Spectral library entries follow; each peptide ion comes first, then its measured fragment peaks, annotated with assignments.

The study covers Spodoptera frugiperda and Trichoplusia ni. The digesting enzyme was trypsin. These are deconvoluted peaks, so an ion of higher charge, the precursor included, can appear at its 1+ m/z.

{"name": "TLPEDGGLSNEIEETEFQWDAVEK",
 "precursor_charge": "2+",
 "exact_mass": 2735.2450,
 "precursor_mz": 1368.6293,
 "mass_to_charge": [120.0810,129.1023,130.0864,147.1128,187.1441,199.1076,215.1391,227.1026,258.1448,276.1571,342.1289,373.1501,375.2236,446.2612,456.1721,459.2201,473.1984,541.2642,561.2885,569.2554,624.3082,638.2768,652.2921,656.2836,747.3675,770.3323,858.3979,875.4265,899.3723,1012.4594,1022.4917,1151.5359,1252.5763,1381.6294,1492.6581,1510.6644,1623.7531,1752.7961,1866.8348,1954.8608],
 "int": [0.230,0.209,0.138,0.258,0.429,0.216,0.151,0.553,0.375,0.331,1.000,0.125,0.217,0.549,0.210,0.160,0.168,0.503,0.496,0.341,0.161,0.125,0.148,0.161,0.624,0.186,0.161,0.189,0.338,0.167,0.354,0.176,0.391,0.267,0.142,0.474,0.275,0.141,0.125,0.124],
 "annotation": ["imm F","y1-H2O","y1-NH3","y1","a2","int PE-CO","b2","int PE","y2-H2O","y2","int PED","int WDA","y3","y4","int PEDGG","","","","y5","int PEDGGL","","","b7-H2O","","y6","","y7-NH3","y7","","","y8","y9","y10","y11","y12-H2O","y12","y13","y14","y15",""]}
Conf.: 99%

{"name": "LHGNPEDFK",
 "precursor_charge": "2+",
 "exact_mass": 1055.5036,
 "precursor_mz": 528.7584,
 "mass_to_charge": [110.0716,120.0810,129.1024,130.0865,136.0759,141.1023,147.1129,166.0613,169.0973,171.1493,175.1192,178.1339,183.0555,186.1234,195.0892,199.1442,213.0869,223.1555,227.1014,230.1499,234.1239,251.1504,291.1203,294.1812,308.1716,309.1299,342.1292,409.2086,422.2162,519.2311,576.2551,635.3042,650.2509,691.2811,728.2947,770.3236,788.3350,806.3662,859.3704,943.4276],
 "int": [0.768,0.296,0.843,0.357,0.147,0.166,0.554,0.342,0.121,0.516,0.242,0.120,0.148,0.067,0.116,0.523,0.111,0.209,0.080,0.170,0.259,0.594,0.067,0.518,0.070,0.114,0.293,0.116,0.079,0.116,0.635,0.252,0.156,0.525,0.082,0.119,1.000,0.255,0.082,0.228],
 "annotation": ["imm H","imm F","y1-H2O","y1-NH3","","","y1","","","","","","","","","","","a2","","","","b2","","y2","b3","int HGN","int PED","y3","b4","","","y5","","","","","","y7","","y8"]}
Conf.: 99%

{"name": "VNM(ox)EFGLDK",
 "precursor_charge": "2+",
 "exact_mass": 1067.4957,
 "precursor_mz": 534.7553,
 "mass_to_charge": [110.0716,120.0810,129.1024,130.0864,136.0758,147.1129,169.0974,169.1336,175.1193,181.0608,197.0922,214.1187,217.1369,226.1186,245.1335,246.1810,251.0661,262.0860,262.1398,349.1502,375.2237,427.1973,432.2452,442.2669,476.2737,579.3146,638.3259,639.3359,690.3477,708.3582,710.3736,791.3938,824.4163,855.3907,871.3837,888.4097,905.4365,955.4548,969.4357,987.4767],
 "int": [0.129,0.155,0.408,0.292,0.244,0.489,0.182,1.000,0.083,0.105,0.212,0.238,0.527,0.092,0.084,0.135,0.101,0.123,0.393,0.092,0.143,0.080,0.361,0.208,0.116,0.505,0.100,0.147,0.136,0.257,0.095,0.337,0.258,0.128,0.194,0.227,0.239,0.079,0.094,0.120],
 "annotation": ["","imm F","y1-H2O","y1-NH3","","y1","","","","","b2-NH3","b2","","","","","","","y2","","y3","","y4","","","y5","","","y6-H2O","y6","","y7-CH4SO","","y7","","","y8-CH4SO","","y8",""]}
Conf.: 99%

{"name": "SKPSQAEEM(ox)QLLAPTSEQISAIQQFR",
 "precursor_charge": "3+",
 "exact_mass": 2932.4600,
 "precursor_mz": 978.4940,
 "mass_to_charge": [129.1024,171.1129,175.1190,199.1079,216.1343,268.1291,276.1016,313.1515,322.1875,345.1401,397.1712,415.1807,432.2106,450.2467,513.2316,543.2421,578.3054,614.2802,642.2700,656.3259,691.3893,762.4258,849.4570,917.3657,962.5415,1021.4648,1030.4508,1090.6006,1132.4944,1217.5833,1219.6420,1245.5763,1306.6742,1358.6617,1365.6985,1407.7211,1429.6991,1486.7573,1504.7747,1575.8124],
 "int": [0.694,0.166,0.184,0.173,0.380,0.143,0.086,0.086,0.129,0.087,0.094,0.150,0.118,0.147,0.141,0.279,0.328,0.110,0.083,0.117,0.239,0.270,1.000,0.151,0.414,0.147,0.111,0.292,0.270,0.136,0.139,0.189,0.204,0.111,0.087,0.100,0.169,0.102,0.970,0.197],
 "annotation": ["","","y1","b2-NH3","b2","","int M(ox)Q","int PSQ","y2","int SEQ","","int PTSE","","y3","int PSQAE","int PTSEQ","y4","","int PSQAEE","int PTSEQI","y5","y6","y7","","y8","","","y9","b10","a11","y10","b11","y11","b12","b13-CH4SO","y12","b13","y13-H2O","y13","y14"]}
Conf.: 99%

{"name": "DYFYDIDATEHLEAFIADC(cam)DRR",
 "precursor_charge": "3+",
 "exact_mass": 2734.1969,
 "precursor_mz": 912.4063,
 "mass_to_charge": [110.0716,120.0810,136.0757,147.1127,175.1190,183.1492,234.1447,235.1075,251.1026,263.1028,279.0975,283.1439,326.1709,331.2199,338.2074,342.2019,347.2285,390.1659,423.2966,426.1659,451.2915,462.2555,566.3185,575.3406,606.2778,635.3395,965.4464,976.5347,1075.6094,1179.5421,1276.5947,1502.7089,1561.7241,1632.7889,1732.8063,1803.8408,1918.8687,2031.9532,2146.9824,2310.0425],
 "int": [0.163,0.661,0.276,0.173,0.235,0.157,0.318,0.180,0.872,0.152,0.607,0.165,0.150,0.236,0.451,0.419,0.519,0.189,0.247,0.282,0.405,0.410,0.676,0.131,0.126,0.710,0.202,0.166,0.160,1.000,0.156,0.340,0.401,0.136,0.142,0.444,0.339,0.257,0.320,0.269],
 "annotation": ["imm H","imm F","imm Y","","y1","","","","a2","","b2","","","y2","","","","","","b3","","","","","y4","","","","","","","y12","","","y14","y15","y16","y17","y18","y19"]}
Conf.: 99%

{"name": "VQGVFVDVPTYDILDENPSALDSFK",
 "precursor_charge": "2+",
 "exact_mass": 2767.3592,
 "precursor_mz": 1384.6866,
 "mass_to_charge": [120.0809,219.1488,228.1341,247.1440,285.1555,304.1653,339.2030,356.2291,362.1703,381.2126,384.2237,387.2020,403.2332,415.1984,432.2244,438.2724,461.2400,477.1975,486.2711,496.2407,499.2491,503.2987,514.2647,518.2609,531.2949,590.2824,598.3167,609.3248,617.3296,646.3193,680.3610,745.3881,864.4452,978.4879,1107.5319,1222.5605,1335.6421,1563.7467,1924.9276,1925.9103],
 "int": [0.397,0.154,0.546,0.176,1.000,0.354,0.197,0.371,0.455,0.168,0.342,0.117,0.275,0.312,0.196,0.126,0.179,0.268,0.221,0.203,0.175,0.155,0.147,0.203,0.230,0.122,0.184,0.157,0.164,0.150,0.115,0.303,0.850,0.308,0.255,0.234,0.191,0.115,0.264,0.400],
 "annotation": ["imm F","int VF-CO","b2","int VF","b3","int GVF","","a4","int FVD","y3","b4","","int GVFV","","int QGVF","","int VFVD","int PTYD","","y4","","a5","b5-NH3","","b5","int PTYDI","","y5","","","y6","b7","y8","y9","y10","y11","y12","y14","y17",""]}
Conf.: 99%